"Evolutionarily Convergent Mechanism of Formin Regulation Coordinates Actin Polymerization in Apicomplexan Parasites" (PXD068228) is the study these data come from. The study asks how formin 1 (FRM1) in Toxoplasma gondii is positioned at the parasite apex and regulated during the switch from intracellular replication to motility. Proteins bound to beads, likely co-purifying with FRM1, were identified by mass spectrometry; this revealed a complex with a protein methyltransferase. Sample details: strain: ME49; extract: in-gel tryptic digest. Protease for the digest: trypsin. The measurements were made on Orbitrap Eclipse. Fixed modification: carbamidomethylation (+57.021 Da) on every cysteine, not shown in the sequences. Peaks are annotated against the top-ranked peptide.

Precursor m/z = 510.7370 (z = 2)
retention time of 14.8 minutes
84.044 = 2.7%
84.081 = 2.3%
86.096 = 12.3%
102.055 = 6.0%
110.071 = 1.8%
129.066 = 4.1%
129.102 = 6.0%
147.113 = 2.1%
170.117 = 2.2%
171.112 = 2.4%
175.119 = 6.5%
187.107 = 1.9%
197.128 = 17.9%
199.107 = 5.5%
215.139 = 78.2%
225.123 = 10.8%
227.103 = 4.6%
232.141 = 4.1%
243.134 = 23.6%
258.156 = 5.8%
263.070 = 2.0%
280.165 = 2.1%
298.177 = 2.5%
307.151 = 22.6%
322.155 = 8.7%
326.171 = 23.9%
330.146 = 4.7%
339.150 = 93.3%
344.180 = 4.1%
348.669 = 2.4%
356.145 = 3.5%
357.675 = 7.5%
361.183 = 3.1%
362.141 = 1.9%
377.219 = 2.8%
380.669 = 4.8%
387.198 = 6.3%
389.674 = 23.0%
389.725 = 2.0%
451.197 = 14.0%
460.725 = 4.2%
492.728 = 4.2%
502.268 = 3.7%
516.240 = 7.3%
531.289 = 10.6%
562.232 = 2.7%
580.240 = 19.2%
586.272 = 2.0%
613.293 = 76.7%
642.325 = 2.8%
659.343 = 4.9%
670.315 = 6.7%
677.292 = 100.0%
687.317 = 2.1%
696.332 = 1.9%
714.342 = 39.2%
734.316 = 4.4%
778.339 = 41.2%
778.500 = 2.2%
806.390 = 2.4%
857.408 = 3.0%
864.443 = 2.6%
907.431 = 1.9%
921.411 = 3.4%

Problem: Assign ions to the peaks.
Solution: y1 +R = 175.119; y2 +M(+15.99) = 322.155; y3 +E = 451.197; y4 +E = 580.240; y5 +P = 677.292; y5(2+) = 339.150; y6 +T = 778.339; y6(2+) = 389.674; b2 +EI = 243.134; b3 +T = 344.180; y2-CH4SO = 258.156; y3-CH4SO = 387.198; y4-CH4SO = 516.240; y4-H2O = 562.232; y5-CH4SO = 613.293; y5-CH4SO(2+) = 307.151; y5-H2O(2+) = 330.146; y6-CH4SO = 714.342; y6-CH4SO(2+) = 357.675; y6-H2O(2+) = 380.669; b2-H2O = 225.123; b3-H2O = 326.171; a1 = 102.055; a2 = 215.139; internal TP-CO = 171.112; internal TP = 199.107; internal PE = 227.103; internal PEE = 356.145; imm E-H2O = 84.044; imm L/I = 86.096

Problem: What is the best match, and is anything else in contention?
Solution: EITPEEM(+15.99)R
How sure: 99%
Probably mixed in: VDM(+15.99)QGIEGR (2+, m/z 510.74): y2 = 232.141; y3 = 361.183; b3 = 362.141; y5 = 531.289; y6 = 659.343; y8 = 921.411